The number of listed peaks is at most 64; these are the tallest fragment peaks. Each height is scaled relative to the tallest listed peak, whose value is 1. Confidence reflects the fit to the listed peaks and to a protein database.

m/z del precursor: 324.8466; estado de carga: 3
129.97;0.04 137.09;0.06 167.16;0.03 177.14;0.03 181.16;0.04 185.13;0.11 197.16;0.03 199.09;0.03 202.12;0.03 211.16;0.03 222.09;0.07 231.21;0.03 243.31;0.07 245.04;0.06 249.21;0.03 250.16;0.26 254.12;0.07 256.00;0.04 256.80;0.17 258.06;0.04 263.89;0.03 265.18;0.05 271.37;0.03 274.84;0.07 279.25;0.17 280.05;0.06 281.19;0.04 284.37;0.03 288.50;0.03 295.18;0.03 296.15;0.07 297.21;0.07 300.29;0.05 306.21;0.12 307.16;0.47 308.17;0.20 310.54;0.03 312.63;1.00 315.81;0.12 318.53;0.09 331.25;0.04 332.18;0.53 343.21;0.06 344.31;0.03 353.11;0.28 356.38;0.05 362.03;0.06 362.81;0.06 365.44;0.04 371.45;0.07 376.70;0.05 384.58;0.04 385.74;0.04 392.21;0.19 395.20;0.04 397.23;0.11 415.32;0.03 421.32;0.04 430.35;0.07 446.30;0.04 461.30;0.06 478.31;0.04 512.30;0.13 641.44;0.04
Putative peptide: K(+8)LFDEFR(+10) (confidence 0.90)
Modifications: a heavy SILAC label on K1 and a heavy SILAC label on R7 | Elemental formula: C33[13C]12H67N5[15N]6O12 | Precursor error: -1.6 ppm | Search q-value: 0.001 | Protein: UPF0342 protein NWMN_1737 (NWMN_1737, A6QI27) | Protein positions: 40-46 | Taxon: Staphylococcus aureus | Precursor neutral mass: 971.518 Da | Order taken from the database: K1-L2
Identified fragments:
185.13 y1
332.18 y2
461.30 y3
250.16 b2
397.23 b3
512.30 b4
256.80 b4²⁺
312.63 b5-H2O²⁺ or b5-NH3²⁺

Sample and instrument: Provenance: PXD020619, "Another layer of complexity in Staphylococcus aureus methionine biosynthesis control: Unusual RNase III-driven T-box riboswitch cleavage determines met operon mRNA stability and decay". Sample from Staphylococcus aureus subsp. aureus str. Newman. Digestion protease: trypsin. Fragmented by CID. Fragment masses are of low resolution, good to about 0.5 m/z.